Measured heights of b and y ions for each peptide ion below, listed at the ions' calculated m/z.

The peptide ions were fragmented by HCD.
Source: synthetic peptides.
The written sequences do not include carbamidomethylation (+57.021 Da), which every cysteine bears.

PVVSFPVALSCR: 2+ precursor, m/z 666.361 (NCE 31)
175.119 = 42 y1
197.128 = 698 b2
296.197 = 250 b3
335.150 = 11 y2
383.229 = 167 b4
401.716 = 48 y7 2+
422.182 = 48 y3
475.250 = 31 y8 2+
530.297 = 63 b5
535.266 = 33 y4
568.300 = 11 y10 2+
606.303 = 63 y5
627.350 = 9 b6
705.371 = 53 y6
802.424 = 999 y7
949.492 = 179 y8
1036.524 = 396 y9
1135.593 = 353 y10
1234.661 = 48 y11

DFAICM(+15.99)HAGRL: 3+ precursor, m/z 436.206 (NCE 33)
132.102 = 145 y1
263.103 = 495 b2
277.164 = 229 y5 2+
288.203 = 69 y2
334.140 = 107 b3
345.224 = 318 y3
350.682 = 162 y6 2+
416.262 = 438 y4
430.697 = 999 y7 2+
447.224 = 12 b4
487.239 = 390 y8 2+
522.758 = 507 y9 2+
553.320 = 485 y5
596.292 = 9 y10 2+
700.356 = 148 y6
860.387 = 184 y7
973.471 = 7 y8

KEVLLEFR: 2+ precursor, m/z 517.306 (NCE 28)
175.119 = 152 y1
258.145 = 306 b2
282.661 = 3 y4 2+
322.187 = 999 y2
339.203 = 163 y5 2+
357.213 = 358 b3
388.737 = 10 y6 2+
451.230 = 297 y3
470.297 = 172 b4
564.314 = 474 y4
583.381 = 68 b5
677.398 = 559 y5
712.424 = 132 b6
776.466 = 939 y6
859.492 = 17 b7
905.509 = 977 y7

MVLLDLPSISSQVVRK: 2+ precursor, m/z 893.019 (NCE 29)
147.113 = 34 y1
231.116 = 192 b2
344.200 = 274 b3
457.284 = 30 b4
550.825 = 121 y10 2+
572.311 = 238 b5
607.367 = 90 y11 2+
685.395 = 39 b6
721.422 = 92 y13 2+
803.473 = 36 y7
1003.589 = 34 y9
1100.642 = 999 y10
1213.726 = 185 y11
1328.753 = 206 y12
1441.837 = 46 y13

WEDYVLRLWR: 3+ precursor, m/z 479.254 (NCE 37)
175.119 = 415 y1
361.198 = 82 y2
372.237 = 189 y5 2+
421.772 = 168 y6 2+
474.282 = 185 y3
503.303 = 999 y7 2+
560.817 = 469 y8 2+
625.338 = 837 y9 2+

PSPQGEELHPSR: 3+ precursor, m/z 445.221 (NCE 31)
175.119 = 272 y1
185.092 = 466 b2
248.635 = 90 y4 2+
262.151 = 36 y2
305.177 = 74 y5 2+
359.204 = 999 y3
434.220 = 60 y7 2+
462.730 = 289 y8 2+
488.230 = 63 b9 2+
496.263 = 346 y4
526.760 = 163 y9 2+
575.286 = 916 y10 2+
609.347 = 93 y5
618.802 = 306 y11 2+
738.389 = 129 y6
838.394 = 52 b8
867.432 = 52 y7
924.453 = 441 y8
1052.512 = 107 y9

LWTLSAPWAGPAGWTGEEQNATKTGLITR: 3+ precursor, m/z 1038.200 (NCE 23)
175.119 = 18 y1
276.167 = 18 y2
300.171 = 165 b2
401.218 = 170 b3
514.302 = 42 b4
601.334 = 59 b5
601.846 = 8 y11 2+
660.404 = 24 y6
666.367 = 12 y12 2+
672.372 = 241 b6
759.400 = 21 y14 2+
809.923 = 26 y15 2+
931.474 = 20 y17 2+
955.504 = 13 b8
1015.519 = 101 y19 2+
1026.541 = 72 b9
1044.029 = 311 y20 2+
1079.548 = 92 y21 2+
1083.562 = 17 b10
1172.588 = 43 y22 2+
1221.114 = 999 y23 2+
1256.633 = 122 y24 2+
1300.149 = 113 y25 2+
1356.691 = 27 y26 2+
1407.214 = 53 y27 2+

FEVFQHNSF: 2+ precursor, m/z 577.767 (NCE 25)
166.086 = 165 y1
253.118 = 63 y2
277.118 = 999 b2
376.187 = 170 b3
439.711 = 50 y7 2+
451.711 = 26 b7 2+
495.227 = 75 b8 2+
504.220 = 186 y4
523.255 = 21 b4
632.279 = 100 y5
779.347 = 429 y6
788.373 = 25 b6
878.416 = 694 y7
902.416 = 54 b7
989.448 = 121 b8
1007.458 = 136 y8

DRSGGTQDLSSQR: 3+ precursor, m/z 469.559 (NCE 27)
175.119 = 70 y1
239.124 = 21 y4 2+
272.135 = 29 b2
287.633 = 46 b6 2+
295.666 = 37 y5 2+
303.178 = 36 y2
351.662 = 39 b7 2+
390.210 = 230 y3
409.175 = 123 b8 2+
416.189 = 27 b4
465.717 = 16 b9 2+
473.210 = 131 b5
477.242 = 999 y4
574.258 = 180 b6
590.326 = 243 y5
702.317 = 111 b7
705.353 = 419 y6
817.344 = 501 b8
930.428 = 20 b9